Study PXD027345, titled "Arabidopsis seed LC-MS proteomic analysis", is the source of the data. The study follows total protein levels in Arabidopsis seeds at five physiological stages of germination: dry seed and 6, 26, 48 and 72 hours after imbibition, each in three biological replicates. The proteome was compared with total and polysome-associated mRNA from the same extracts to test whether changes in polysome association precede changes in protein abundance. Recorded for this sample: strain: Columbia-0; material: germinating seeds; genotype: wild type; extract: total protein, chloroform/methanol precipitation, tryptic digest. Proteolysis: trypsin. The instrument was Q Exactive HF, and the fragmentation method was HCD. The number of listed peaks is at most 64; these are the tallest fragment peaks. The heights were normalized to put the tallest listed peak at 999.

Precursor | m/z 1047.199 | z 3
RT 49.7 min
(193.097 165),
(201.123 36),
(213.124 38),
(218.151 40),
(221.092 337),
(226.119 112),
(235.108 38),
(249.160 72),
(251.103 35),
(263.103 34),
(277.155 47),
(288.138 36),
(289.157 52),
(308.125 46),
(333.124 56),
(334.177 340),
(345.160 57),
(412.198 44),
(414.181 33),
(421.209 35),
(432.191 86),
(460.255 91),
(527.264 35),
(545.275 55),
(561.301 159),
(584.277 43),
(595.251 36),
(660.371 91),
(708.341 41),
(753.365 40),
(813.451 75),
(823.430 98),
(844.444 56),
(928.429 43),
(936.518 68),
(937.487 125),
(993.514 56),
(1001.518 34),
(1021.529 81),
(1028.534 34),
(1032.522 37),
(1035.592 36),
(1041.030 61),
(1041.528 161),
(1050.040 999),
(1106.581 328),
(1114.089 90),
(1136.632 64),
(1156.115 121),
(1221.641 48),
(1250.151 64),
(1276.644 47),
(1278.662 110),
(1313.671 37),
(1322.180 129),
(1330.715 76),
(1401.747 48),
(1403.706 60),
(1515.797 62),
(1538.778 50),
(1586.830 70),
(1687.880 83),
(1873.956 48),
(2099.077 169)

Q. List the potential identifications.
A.
- GYLYSGGMVLPQWTANAH(cam)TVLYVTGGQAK: good

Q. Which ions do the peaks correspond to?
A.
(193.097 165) a_2,
(201.123 36) y_2-NH3,
(213.124 38) n/a,
(218.151 40) y_2,
(221.092 337) b_2,
(226.119 112) internal-PQ,
(235.108 38) n/a,
(249.160 72) internal-YL-CO,
(251.103 35) internal-YS,
(263.103 34) n/a,
(277.155 47) internal-YL,
(288.138 36) internal-WT,
(289.157 52) n/a,
(308.125 46) internal-YSG,
(333.124 56) internal-SGGM,
(334.177 340) b_3,
(345.160 57) internal-GGMV,
(412.198 44) internal-PQW,
(414.181 33) n/a,
(421.209 35) internal-LYSG,
(432.191 86) n/a,
(460.255 91) y_5,
(527.264 35) n/a,
(545.275 55) n/a,
(561.301 159) y_6,
(584.277 43) b_5,
(595.251 36) n/a,
(660.371 91) y_7,
(708.341 41) n/a,
(753.365 40) n/a,
(813.451 75) n/a,
(823.430 98) y_8,
(844.444 56) y_16^2,
(928.429 43) b_9,
(936.518 68) y_9,
(937.487 125) y_17^2,
(993.514 56) n/a,
(1001.518 34) y_18^2,
(1021.529 81) n/a,
(1028.534 34) n/a,
(1032.522 37) n/a,
(1035.592 36) y_10,
(1041.030 61) y_19-H2O^2,
(1041.528 161) n/a,
(1050.040 999) y_19^2,
(1106.581 328) y_20^2,
(1114.089 90) n/a,
(1136.632 64) y_11,
(1156.115 121) y_21^2,
(1221.641 48) y_22^2,
(1250.151 64) y_23^2,
(1276.644 47) n/a,
(1278.662 110) y_24^2,
(1313.671 37) n/a,
(1322.180 129) y_25^2,
(1330.715 76) y_12,
(1401.747 48) y_13,
(1403.706 60) y_26^2,
(1515.797 62) y_14,
(1538.778 50) n/a,
(1586.830 70) y_15,
(1687.880 83) y_16,
(1873.956 48) y_17,
(2099.077 169) y_19

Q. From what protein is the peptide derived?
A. 12S seed storage protein CRD (CRD, Q9ZWA9), residues 322 to 350 (not unique: other genes encoding it, 2).

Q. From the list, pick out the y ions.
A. y2, y5, y6, y7, y8, y9, y10, y11, y12, y13, y14, y15, y16, y17, y18, y19, y20, y21, y22, y23, y24, y25 and y26.